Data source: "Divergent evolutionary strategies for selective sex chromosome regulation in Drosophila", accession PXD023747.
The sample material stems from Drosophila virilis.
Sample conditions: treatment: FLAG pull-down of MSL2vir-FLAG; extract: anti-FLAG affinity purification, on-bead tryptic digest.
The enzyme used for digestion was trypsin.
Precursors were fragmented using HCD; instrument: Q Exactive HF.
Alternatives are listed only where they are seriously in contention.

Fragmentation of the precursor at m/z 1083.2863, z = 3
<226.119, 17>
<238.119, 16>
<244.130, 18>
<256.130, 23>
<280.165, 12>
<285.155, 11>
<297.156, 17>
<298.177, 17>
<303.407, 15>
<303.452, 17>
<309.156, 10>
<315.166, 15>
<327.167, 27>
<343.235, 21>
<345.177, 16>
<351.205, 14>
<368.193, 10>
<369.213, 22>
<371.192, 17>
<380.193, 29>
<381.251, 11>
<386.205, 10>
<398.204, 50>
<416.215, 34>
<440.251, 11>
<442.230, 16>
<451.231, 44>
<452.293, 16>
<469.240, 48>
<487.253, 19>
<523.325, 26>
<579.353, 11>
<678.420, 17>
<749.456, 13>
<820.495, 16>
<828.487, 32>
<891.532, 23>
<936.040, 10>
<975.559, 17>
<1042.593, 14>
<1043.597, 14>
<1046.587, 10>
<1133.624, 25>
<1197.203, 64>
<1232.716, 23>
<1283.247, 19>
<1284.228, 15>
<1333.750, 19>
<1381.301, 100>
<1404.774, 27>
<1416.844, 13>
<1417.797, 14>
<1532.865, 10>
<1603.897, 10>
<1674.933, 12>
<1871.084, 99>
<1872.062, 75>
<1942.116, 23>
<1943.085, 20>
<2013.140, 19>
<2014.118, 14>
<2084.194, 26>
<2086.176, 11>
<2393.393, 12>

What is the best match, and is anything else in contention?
{"ATTAAAPVTAPLVAAAPVAAKATVSAFPVTSTPVK": "confident, 98%"}

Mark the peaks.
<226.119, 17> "int TAA-H2O"
<238.119, 16> "?"
<244.130, 18> "int TAA"
<256.130, 23> "b3-H2O"
<280.165, 12> "int PVT-H2O"
<285.155, 11> "?"
<297.156, 17> "?"
<298.177, 17> "int PVT"
<303.407, 15> "?"
<303.452, 17> "?"
<309.156, 10> "?"
<315.166, 15> "int TAAA"
<327.167, 27> "b4-H2O"
<343.235, 21> "y3"
<345.177, 16> "b4"
<351.205, 14> "?"
<368.193, 10> "?"
<369.213, 22> "int APVT"
<371.192, 17> "?"
<380.193, 29> "?"
<381.251, 11> "int APLV"
<386.205, 10> "?"
<398.204, 50> "b5-H2O"
<416.215, 34> "b5"
<440.251, 11> "?"
<442.230, 16> "?"
<451.231, 44> "?"
<452.293, 16> "?"
<469.240, 48> "b6-H2O"
<487.253, 19> "b6"
<523.325, 26> "int PLVAAA"
<579.353, 11> "int PVTAPL"
<678.420, 17> "?"
<749.456, 13> "?"
<820.495, 16> "?"
<828.487, 32> "y8"
<891.532, 23> "?"
<936.040, 10> "y19²⁺"
<975.559, 17> "y9"
<1042.593, 14> "y22²⁺"
<1043.597, 14> "?"
<1046.587, 10> "y10"
<1133.624, 25> "y11"
<1197.203, 64> "y25²⁺"
<1232.716, 23> "y26²⁺"
<1283.247, 19> "y27²⁺"
<1284.228, 15> "?"
<1333.750, 19> "y13"
<1381.301, 100> "y29²⁺"
<1404.774, 27> "y14"
<1416.844, 13> "?"
<1417.797, 14> "?"
<1532.865, 10> "y15"
<1603.897, 10> "y16"
<1674.933, 12> "y17"
<1871.084, 99> "y19"
<1872.062, 75> "?"
<1942.116, 23> "y20"
<1943.085, 20> "?"
<2013.140, 19> "y21"
<2014.118, 14> "?"
<2084.194, 26> "y22"
<2086.176, 11> "?"
<2393.393, 12> "y25"

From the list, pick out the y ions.
y3, y8, y9, y10, y11, y13, y14, y15, y16, y17, y19, y20, y21, y22, y25, y26, y27 and y29.

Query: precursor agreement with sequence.
Calculated m/z: 1083.2815; error: +4.4 ppm.

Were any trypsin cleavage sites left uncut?
Missed cleavages: 1; C-terminal to K21.

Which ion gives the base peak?
The peak at m/z 1381.301 comes from y29²⁺, that is, the last 29 residues (PVTAPLVAAAPVAAKATVSAFPVTSTPVK), charge 2+.